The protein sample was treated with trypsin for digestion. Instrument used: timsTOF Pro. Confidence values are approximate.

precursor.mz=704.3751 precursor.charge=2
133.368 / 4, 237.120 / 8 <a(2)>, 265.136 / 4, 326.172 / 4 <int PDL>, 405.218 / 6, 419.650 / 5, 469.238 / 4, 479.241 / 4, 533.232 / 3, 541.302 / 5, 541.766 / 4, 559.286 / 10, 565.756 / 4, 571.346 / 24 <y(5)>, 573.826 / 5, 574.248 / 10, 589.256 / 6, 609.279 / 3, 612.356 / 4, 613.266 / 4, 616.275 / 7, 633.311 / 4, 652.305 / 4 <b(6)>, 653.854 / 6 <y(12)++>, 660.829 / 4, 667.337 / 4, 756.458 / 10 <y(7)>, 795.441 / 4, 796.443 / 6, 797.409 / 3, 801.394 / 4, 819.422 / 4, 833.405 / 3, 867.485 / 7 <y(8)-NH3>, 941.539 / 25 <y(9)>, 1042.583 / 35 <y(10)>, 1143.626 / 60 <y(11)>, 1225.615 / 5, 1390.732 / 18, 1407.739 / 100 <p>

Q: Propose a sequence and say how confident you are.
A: TYTTGQGKPDLVK
Certainty: 99%
Competing matches: nothing close